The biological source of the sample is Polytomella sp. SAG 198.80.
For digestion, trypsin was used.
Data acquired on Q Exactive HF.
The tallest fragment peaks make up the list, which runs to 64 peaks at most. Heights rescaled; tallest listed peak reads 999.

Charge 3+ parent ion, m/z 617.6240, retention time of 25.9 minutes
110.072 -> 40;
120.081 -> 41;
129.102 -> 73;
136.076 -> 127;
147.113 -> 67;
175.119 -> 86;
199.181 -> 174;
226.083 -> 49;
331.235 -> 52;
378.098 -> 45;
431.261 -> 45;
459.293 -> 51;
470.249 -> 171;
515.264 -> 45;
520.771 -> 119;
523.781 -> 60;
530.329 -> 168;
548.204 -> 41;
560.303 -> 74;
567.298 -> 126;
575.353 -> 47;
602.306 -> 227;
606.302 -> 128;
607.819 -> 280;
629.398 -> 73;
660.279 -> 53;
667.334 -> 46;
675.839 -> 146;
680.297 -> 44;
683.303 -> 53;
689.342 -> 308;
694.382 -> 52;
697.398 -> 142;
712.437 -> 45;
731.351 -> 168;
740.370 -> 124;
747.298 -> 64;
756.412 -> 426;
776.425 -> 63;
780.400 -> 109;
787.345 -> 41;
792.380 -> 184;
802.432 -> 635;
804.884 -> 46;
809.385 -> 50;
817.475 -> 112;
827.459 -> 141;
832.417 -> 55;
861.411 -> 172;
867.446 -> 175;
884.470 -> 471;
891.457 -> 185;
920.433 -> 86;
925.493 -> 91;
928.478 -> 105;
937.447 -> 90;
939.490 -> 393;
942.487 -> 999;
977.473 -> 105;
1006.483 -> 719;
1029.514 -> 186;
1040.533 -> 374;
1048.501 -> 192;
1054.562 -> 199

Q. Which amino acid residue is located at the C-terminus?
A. The residue is lysine (K).

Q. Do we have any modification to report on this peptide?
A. Nope.

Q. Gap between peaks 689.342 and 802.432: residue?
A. Between the peaks lies a gap of 113.090, matching leucine or isoleucine (L/I), for which the residue mass is 113.084.

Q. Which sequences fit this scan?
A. NQEEFYTHLEENGLK
P(correct): 99%
Close rivals: none close

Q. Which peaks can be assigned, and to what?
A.
110.072	imm H
120.081	imm F
129.102	y1-18
136.076	imm Y
147.113	y1
226.083	b2-17
431.261	y4
470.249	y8^2
515.264	int(YTHL)
520.771	y9^2
560.303	y5
602.306	y10^2
667.334	y11-17^2
675.839	y11^2
689.342	y6
731.351	y12-18^2
740.370	y12^2
802.432	y7
804.884	y13^2
939.490	y8
1040.533	y9

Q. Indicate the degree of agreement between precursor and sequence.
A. Since the calculated m/z is 617.6234, the error works out to +1.0 ppm.

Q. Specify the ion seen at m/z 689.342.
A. The signal at m/z 689.342 is annotated y6: the last 6 residues (EENGLK), charge 1+.